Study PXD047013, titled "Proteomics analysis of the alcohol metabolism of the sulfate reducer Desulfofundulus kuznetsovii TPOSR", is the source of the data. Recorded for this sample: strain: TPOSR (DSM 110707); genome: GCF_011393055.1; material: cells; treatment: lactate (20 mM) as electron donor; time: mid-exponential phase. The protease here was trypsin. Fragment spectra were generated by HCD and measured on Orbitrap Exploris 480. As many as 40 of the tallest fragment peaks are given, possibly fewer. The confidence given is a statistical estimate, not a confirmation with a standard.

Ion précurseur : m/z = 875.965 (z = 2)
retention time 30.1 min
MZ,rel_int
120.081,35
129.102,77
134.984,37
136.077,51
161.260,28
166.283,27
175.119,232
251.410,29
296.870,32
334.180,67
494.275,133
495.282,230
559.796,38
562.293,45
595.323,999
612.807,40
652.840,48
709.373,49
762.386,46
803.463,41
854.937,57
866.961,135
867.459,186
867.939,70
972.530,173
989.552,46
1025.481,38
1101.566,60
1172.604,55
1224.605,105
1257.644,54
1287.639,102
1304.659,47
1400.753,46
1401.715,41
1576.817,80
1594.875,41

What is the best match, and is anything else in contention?
YGILDAEPIREGVYR
Match confidence: confident
Close rivals: none close

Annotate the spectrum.
y1+ 175.12
y4+ 494.28
y8+ 989.55
y8++ 495.28
y9++ 559.80
y10++ 595.32
y11+ 1304.66
y11++ 652.84
y12++ 709.37
b3+ 334.18
b5+ 562.29
b11+ 1257.64
b14+ 1576.82
y6-NH3+ 762.39
y8-NH3+ 972.53
y9-NH3+ 1101.57
y10-NH3+ 1172.60
y11-NH3+ 1287.64
precursor-H2O++ 866.96
precursor-NH3++ 867.46
Imm-Y 136.08

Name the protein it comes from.
UTP--glucose-1-phosphate uridylyltransferase (SAMN02745219_02181, A0A1M6I1H1, Desulfofundulus thermosubterraneus), residues 169 to 183.

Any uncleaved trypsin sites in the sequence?
The enzyme failed to cut after R10, giving a count of 1.

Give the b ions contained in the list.
b3, b5, b11 and b14.

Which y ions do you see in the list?
y1, y4, y8, y9, y10, y11 and y12.